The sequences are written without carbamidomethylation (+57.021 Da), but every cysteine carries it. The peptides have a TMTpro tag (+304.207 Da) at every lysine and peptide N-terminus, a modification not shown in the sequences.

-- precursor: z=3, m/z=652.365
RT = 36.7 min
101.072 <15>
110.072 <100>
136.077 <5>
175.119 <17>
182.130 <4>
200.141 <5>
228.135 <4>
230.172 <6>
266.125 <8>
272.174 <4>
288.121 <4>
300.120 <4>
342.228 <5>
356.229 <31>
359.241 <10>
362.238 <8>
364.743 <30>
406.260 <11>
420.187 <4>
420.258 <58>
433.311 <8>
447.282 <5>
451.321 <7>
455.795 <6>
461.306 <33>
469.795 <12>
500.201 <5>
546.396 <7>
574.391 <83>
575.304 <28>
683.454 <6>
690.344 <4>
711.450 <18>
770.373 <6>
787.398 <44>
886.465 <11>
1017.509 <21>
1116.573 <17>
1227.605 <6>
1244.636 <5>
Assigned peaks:
immonium Q: 101.072
immonium H: 110.072
y1: 175.119
internal QV-CO: 200.141
internal QV: 228.135
internal HQ: 266.125
internal SEA: 288.121
internal PDS: 300.120
b4++: 356.229
y3: 359.241
b1: 362.238
b5++: 420.258
a2: 433.311
b2: 461.306
b6++: 469.795
internal PDSEA: 500.201
a3: 546.396
b3: 574.391
a4: 683.454
y6: 690.344
b4: 711.450
y7-NH3: 770.373
y7: 787.398
y8: 886.465
y9: 1017.509
y10: 1116.573
y11-NH3: 1227.605
y11: 1244.636
Candidate: GVLHQVMVPDSEALR
Conf.: near certain, 99%
Chemical formula: C79[13C]7H144N22[15N]2O25S | Explained intensity: 83% | Bonds covered: 11 of 14 | Taxon: Mus musculus | Neutral mass: 1954.073 Da | Stretches of unproven order: D10-E12, A13-L14

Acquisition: The sample was sourced from Mus musculus. Experimental condition: material: medial prefrontal cortex. Enzyme used for proteolysis: trypsin. MS instrument: Orbitrap Fusion Lumos.